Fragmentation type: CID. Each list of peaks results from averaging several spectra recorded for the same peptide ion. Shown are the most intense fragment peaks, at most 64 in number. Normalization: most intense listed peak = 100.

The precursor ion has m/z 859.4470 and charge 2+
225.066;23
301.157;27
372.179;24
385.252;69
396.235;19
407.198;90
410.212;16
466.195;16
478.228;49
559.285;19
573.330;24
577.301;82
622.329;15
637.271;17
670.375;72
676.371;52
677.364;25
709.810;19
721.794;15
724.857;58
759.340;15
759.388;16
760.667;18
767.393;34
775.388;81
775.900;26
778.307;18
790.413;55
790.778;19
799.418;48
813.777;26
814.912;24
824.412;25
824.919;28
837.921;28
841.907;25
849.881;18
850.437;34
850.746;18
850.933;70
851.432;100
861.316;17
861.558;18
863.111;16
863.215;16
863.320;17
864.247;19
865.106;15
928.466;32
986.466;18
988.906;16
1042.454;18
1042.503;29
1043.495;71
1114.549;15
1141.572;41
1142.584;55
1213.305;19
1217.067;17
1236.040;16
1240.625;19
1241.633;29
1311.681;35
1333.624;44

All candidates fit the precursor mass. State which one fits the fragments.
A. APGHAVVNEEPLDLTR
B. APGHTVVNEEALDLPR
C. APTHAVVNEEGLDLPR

Answer: C

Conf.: secure, 99%
Identified fragments:
* 851.432 = parent-NH3^2+i
* 407.198 = b4
* 577.301 = b6
* 775.388 = y14^2
* 670.375 = y6
* 850.933 = parent-NH3^2
* 385.252 = y3
* 724.857 = y13^2
* 790.413 = b8
* 1142.584 = y10+i
* 676.371 = b7
* 478.228 = b5
* 799.418 = y7
* 1333.624 = b13
* 1141.572 = y10
* 1311.681 = y12
* 850.437 = parent-H2O^2
* 928.466 = y8
* 1042.503 = y9
* 1241.633 = y11+i
* 775.900 = y14^2+i
* 677.364 = b7+i
* 814.912 = y15-H2O^2
* 559.285 = b6-H2O
* 1240.625 = y11